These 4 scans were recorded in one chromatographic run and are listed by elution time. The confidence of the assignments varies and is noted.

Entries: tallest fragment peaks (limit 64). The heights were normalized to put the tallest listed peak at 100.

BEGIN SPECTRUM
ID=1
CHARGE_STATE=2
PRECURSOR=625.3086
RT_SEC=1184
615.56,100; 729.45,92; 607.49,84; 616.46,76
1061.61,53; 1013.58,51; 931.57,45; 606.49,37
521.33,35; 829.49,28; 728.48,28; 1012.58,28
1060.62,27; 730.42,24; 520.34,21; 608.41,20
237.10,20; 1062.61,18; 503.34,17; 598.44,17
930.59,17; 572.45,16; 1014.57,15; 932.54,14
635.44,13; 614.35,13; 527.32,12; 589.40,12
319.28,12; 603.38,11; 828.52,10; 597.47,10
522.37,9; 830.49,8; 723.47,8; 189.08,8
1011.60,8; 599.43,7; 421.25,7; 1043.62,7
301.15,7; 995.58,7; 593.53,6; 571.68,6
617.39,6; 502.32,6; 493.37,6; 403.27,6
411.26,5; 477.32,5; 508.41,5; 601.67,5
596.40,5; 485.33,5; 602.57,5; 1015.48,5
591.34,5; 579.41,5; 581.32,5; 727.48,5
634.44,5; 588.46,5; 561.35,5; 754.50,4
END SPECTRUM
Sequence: no confident match

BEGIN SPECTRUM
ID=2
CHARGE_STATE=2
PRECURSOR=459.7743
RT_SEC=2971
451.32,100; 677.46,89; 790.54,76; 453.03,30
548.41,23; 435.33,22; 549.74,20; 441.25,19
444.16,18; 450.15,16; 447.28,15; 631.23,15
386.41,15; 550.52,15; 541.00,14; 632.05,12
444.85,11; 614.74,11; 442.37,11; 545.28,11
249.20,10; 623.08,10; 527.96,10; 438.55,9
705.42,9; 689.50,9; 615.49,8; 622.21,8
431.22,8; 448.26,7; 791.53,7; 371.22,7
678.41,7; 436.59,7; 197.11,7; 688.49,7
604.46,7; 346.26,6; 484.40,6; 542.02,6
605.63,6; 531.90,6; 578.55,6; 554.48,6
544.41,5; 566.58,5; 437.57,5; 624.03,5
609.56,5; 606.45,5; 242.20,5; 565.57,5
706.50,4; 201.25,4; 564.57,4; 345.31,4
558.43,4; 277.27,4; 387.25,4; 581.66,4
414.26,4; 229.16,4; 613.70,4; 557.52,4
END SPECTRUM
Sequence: KIELPYR (prob. 0.65)
Annotated peaks:
mz,ion
435.33,y3
548.41,y4
677.46,y5
790.54,y6
242.20,b2
371.22,b3
484.40,b4
678.41,y5 iso1
791.53,y6 iso1

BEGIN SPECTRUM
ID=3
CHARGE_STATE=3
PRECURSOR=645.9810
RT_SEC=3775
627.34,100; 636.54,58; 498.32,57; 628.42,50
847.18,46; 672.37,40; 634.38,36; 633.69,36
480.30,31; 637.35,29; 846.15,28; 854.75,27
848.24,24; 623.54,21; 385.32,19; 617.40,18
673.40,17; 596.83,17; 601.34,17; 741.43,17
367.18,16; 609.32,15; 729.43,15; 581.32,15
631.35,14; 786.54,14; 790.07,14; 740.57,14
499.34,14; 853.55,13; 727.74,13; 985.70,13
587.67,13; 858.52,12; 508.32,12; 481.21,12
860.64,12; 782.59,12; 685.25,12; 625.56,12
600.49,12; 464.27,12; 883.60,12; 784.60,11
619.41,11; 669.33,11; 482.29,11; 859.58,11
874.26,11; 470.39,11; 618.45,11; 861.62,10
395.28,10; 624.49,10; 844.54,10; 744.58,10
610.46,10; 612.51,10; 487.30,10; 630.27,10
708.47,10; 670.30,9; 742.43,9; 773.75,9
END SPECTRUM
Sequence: NLDKDVYETNVYSFTK (prob. 0.75)
Annotated peaks:
mz,ion
395.28,y3
744.58,y6
858.52,y7
480.30,y8(2+)
685.25,b6
596.83,b10(2+)

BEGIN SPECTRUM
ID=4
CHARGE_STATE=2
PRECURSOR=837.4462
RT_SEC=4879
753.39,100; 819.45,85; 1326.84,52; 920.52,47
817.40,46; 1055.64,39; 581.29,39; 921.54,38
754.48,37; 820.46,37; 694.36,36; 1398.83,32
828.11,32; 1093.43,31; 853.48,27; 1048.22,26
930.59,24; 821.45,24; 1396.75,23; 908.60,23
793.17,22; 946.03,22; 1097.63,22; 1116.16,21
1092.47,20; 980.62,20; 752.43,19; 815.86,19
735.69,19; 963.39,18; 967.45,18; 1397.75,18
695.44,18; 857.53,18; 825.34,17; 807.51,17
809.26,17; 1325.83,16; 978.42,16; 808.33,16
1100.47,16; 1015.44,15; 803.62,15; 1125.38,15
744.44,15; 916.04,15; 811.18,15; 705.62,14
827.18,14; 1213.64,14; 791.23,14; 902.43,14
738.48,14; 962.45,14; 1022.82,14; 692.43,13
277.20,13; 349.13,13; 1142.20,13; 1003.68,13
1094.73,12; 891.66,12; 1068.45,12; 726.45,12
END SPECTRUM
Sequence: LSTVEDVINELISEL (prob. 0.50)
Annotated peaks:
mz,ion
817.40,y7
930.59,y8
744.44,b7
857.53,b8
1100.47,b10
1213.64,b11
1326.84,b12
726.45,b7-18
1396.75,b13-17
828.11,precursor-18(2+)
1397.75,b13-17 iso1

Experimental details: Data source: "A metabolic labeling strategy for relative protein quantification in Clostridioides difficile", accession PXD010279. Source species: Clostridioides difficile 630. Sample conditions: strain: 630Δerm; material: cells; extract: cytosolic protein fraction; medium: brain heart infusion (BHI) complex medium; time: late exponential phase; internal standard: 15N-labelled cells grown on 15N-CDCM. Protease: trypsin. MS instrument: LTQ Orbitrap Velos | fragmentation: CID. Fragments were measured at unit resolution, so match them within 0.5 m/z.